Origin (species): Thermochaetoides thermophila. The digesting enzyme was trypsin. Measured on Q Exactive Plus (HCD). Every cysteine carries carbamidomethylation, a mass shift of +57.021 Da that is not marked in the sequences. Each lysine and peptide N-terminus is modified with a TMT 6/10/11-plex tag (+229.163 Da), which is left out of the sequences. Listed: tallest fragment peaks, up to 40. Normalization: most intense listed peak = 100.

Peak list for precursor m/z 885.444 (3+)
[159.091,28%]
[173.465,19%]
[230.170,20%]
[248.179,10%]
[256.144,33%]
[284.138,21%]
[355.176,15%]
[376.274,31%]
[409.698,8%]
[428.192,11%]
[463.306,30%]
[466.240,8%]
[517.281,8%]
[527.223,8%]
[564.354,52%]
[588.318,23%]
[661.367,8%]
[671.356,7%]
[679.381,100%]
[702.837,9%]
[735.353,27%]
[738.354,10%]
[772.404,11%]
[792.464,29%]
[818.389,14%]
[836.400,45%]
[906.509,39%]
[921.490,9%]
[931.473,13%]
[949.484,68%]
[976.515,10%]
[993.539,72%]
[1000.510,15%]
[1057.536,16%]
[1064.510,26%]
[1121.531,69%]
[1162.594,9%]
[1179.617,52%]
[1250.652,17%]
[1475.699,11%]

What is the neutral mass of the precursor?
Evaluating 3 × (m/z − 1.00728) gives 2653.310 Da.

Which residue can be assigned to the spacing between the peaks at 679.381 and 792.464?
The spacing of 113.083 matches leucine or isoleucine (L/I), whose residue mass is 113.084.

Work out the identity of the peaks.
376.274 is y1+, 463.306 is y2+, 564.354 is y3+, 679.381 is y4+, 792.464 is y5+, 906.509 is y6+, 993.539 is y7+, 1179.617 is y8+, 1250.652 is y9+, 517.281 is b3+, 588.318 is b4+, 735.353 is b5+, 836.400 is b6+, 949.484 is b7+, 1064.510 is b8+, 1121.531 is b9+, 1475.699 is b12+, 661.367 is y4-H2O+, 976.515 is y7-NH3+, 1162.594 is y8-NH3+, 671.356 is b5-CH4SO+, 772.404 is b6-CH4SO+, 818.389 is b6-H2O+, 931.473 is b7-H2O+, 1000.510 is b8-CH4SO+, 1057.536 is b9-CH4SO+, 921.490 is a7+, 256.144 is internal PW-CO, 284.138 is internal PW, 355.176 is internal PWA, 159.091 is imm W, 230.170 is intact tag

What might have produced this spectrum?
#1 GETAM[Oxidation]TIN[Deamidated]GPWAWSNIDTSK (0.99)

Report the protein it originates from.
Maltose/maltodextrin-binding periplasmic protein (malE, P0AEX9, Escherichia coli), residues 246 to 265.

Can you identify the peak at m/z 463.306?
The annotation at m/z 463.306 is y2+, which stands for the last 2 residues (SK), charge 1+.

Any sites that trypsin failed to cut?
The peptide contains none.